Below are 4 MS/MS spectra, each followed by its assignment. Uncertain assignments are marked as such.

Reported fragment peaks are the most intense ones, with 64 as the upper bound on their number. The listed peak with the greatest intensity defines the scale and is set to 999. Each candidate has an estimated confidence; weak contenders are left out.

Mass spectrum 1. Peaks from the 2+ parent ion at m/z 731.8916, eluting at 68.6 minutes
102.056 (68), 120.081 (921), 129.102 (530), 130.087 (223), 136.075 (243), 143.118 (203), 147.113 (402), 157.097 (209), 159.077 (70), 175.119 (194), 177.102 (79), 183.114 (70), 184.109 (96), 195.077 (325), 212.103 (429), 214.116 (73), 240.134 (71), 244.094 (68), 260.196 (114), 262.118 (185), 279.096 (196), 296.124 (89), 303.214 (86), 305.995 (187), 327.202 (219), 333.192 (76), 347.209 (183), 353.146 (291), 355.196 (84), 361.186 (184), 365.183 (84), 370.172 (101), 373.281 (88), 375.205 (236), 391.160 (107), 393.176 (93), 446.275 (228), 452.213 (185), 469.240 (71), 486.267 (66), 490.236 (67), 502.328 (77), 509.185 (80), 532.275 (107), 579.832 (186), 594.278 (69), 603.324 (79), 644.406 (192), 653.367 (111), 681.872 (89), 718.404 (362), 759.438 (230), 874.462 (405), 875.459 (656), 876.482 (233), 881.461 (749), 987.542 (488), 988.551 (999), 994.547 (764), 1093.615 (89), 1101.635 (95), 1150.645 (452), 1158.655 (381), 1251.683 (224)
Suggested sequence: NPTGVIYSEELLK
Confidence in the match: 99%
Runners-up: none
Chemical formula: C66H107N15O22; Precursor error: -2.0 ppm; Matched intensity: 42%; Bond coverage: 10 of 12; Species: Clostridioides difficile
Marked peaks:
147.113,y1
260.196,y2
373.281,y3
502.328,y4
718.404,y6
881.461,y7
994.547,y8
1093.615,y9
1150.645,y10
1251.683,y11
212.103,b2
370.172,b4
469.240,b5
129.102,y1-H2O
130.087,y1-NH3
195.077,b2-NH3
296.124,b3-NH3
353.146,b4-NH3
452.213,b5-NH3
184.109,a2
355.196,internal-PTGV
509.185,internal-YSEE
102.056,immonium E
136.075,immonium Y

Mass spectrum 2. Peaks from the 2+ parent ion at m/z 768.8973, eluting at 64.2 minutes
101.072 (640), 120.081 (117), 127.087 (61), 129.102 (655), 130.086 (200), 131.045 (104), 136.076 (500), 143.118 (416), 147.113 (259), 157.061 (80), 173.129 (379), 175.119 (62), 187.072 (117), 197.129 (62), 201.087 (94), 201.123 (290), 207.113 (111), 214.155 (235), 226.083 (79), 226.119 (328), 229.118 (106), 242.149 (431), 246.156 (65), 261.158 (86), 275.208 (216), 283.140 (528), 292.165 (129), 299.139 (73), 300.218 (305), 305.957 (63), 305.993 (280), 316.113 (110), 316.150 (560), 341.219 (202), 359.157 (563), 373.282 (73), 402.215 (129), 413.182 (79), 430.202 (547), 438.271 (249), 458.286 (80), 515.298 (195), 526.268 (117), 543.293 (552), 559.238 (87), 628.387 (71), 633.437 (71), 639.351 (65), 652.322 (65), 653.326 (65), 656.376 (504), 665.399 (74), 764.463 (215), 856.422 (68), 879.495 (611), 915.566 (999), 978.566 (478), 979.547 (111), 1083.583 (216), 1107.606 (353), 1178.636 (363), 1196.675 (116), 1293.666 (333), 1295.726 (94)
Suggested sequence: (carb)-SLDAEVDVNIYKK
Confidence in the match: 90%
Runners-up: none
Chemical formula: C67H109N17O24; Precursor error: -2.0 ppm; Matched intensity: 37%; Bond coverage: 11 of 12; Species: Clostridioides difficile
Marked peaks:
147.113,y1
275.208,y2
438.271,y3
665.399,y5
764.463,y6
879.495,y7
978.566,y8
1107.606,y9
1178.636,y10
1293.666,y11
131.045,b1
359.157,b3
559.238,b5
129.102,y1-H2O
130.086,y1-NH3
226.119,b2-H2O
316.113,internal-DAE
136.076,immonium Y

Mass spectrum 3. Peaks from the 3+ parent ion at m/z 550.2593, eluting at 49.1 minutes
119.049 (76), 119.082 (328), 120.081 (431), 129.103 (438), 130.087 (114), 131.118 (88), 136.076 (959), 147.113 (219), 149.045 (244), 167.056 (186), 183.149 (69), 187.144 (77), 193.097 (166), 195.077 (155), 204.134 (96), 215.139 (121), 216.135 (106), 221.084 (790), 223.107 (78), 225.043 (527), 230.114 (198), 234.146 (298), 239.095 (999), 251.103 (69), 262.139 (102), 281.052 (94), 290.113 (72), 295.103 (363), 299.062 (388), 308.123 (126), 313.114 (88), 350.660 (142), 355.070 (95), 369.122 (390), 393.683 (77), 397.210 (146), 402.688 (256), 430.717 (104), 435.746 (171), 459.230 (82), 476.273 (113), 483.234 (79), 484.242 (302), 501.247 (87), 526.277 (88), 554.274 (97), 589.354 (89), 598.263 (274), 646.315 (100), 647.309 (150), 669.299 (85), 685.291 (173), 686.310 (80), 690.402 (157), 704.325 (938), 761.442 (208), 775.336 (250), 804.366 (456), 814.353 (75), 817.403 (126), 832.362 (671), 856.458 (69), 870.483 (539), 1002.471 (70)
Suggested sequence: YYRN(deam)SFIGYSYSK
Confidence in the match: 98%
Runners-up: none
Chemical formula: C78H105N17O23; Precursor error: -0.5 ppm; Matched intensity: 43%; Bond coverage: 10 of 12; Species: Clostridioides difficile
Marked peaks:
147.113,y1
234.146,y2
397.210,y3
484.242,y4
647.309,y5
704.325,y6
817.403,y7
483.234,b3
598.263,b4
685.291,b5
832.362,b6
1002.471,b8
129.103,y1-H2O
130.087,y1-NH3
216.135,y2-H2O
686.310,y6-H2O
814.353,b6-H2O
804.366,a6
290.113,internal-GYS-H2O
308.123,internal-GYS
120.081,immonium F
136.076,immonium Y

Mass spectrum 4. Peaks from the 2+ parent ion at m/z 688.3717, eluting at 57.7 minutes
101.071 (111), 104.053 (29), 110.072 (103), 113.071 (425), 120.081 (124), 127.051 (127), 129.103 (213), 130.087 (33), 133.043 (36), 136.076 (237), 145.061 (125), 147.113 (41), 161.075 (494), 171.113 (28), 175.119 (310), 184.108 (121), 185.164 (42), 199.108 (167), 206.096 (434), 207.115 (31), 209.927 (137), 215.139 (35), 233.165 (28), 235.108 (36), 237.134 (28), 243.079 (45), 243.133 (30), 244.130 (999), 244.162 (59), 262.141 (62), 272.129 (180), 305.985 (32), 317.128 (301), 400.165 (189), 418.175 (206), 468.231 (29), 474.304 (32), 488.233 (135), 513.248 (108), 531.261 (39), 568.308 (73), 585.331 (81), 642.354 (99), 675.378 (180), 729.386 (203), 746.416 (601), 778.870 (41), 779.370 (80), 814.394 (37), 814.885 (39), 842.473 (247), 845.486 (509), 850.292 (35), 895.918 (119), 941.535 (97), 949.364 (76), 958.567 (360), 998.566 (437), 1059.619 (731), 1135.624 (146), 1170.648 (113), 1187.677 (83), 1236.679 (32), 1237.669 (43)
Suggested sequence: (cam)-MQTLVANSSVIR
Confidence in the match: 80%
Runners-up: M(cam)QTLVANSSVIR, 10%
Species: Clostridioides difficile
Marked peaks for the leading candidate:
175.119,y1
474.304,y4
675.378,y6
746.416,y7
845.486,y8
958.567,y9
1059.619,y10
1187.677,y11
317.128,b2
418.175,b3
531.261,b4
729.386,y7-NH3
941.535,y9-NH3
1170.648,y11-NH3
585.331,y11-H2O^2
400.165,b3-H2O
513.248,b4-H2O
161.075,a1
171.113,internal-VA
215.139,internal-TL
101.071,immonium Q
104.053,immonium M

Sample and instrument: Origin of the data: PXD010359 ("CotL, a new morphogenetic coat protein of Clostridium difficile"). Organism(s): Clostridioides difficile 630. Experimental condition: strain: 630; material: spores; extract: total spore proteins, urea 8 M. Digest: trypsin. Instrument = Q Exactive HF; fragmentation = HCD.